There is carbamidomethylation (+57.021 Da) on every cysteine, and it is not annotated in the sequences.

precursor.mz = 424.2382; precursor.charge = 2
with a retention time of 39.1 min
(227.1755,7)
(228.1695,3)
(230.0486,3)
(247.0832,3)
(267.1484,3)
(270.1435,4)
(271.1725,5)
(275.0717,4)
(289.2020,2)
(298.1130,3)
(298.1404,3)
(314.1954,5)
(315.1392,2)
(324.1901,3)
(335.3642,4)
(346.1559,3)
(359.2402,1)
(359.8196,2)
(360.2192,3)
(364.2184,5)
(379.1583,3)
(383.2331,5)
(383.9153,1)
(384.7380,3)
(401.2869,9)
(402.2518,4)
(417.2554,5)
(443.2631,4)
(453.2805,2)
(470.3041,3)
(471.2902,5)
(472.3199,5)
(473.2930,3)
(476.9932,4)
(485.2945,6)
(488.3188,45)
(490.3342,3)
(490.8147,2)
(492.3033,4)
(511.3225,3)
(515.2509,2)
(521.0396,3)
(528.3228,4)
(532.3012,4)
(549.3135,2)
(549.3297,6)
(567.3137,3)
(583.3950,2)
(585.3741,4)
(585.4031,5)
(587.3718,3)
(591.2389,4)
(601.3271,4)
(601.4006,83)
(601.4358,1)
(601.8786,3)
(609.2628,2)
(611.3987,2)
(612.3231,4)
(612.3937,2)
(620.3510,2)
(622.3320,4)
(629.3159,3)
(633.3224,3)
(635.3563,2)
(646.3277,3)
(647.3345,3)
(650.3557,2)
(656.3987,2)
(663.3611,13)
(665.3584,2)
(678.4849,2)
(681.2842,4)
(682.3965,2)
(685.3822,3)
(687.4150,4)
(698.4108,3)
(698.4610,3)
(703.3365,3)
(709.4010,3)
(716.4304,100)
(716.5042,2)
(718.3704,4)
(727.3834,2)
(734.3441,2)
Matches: {"MDLSILR": "confident"}
Modified residues: none | Monoisotopic mass: 846.4633 Da | Backbone bonds with an ion: 4 of 6 | Source protein: AsnC-family transcriptional regulator (CCNA_02981, A0A0H3CB46) | Organism: Caulobacter vibrioides | Residues whose order the peaks leave open: I5-R7
Identified fragments: y3 401.2869, y4 488.3188, y5 601.4006, y6 716.4304, y2-NH3 271.1725, y4-H2O 470.3041, y4-NH3 471.2902, y5-H2O 583.3950, y6-H2O 698.4108, internal IL 227.1755

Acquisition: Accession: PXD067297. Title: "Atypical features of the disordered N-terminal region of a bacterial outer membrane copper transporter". The material is from Caulobacter vibrioides NA1000. Sample conditions: strain: NA1000; medium: PYE. Proteolysis: trypsin. The experiment used timsTOF Pro as its mass spectrometer.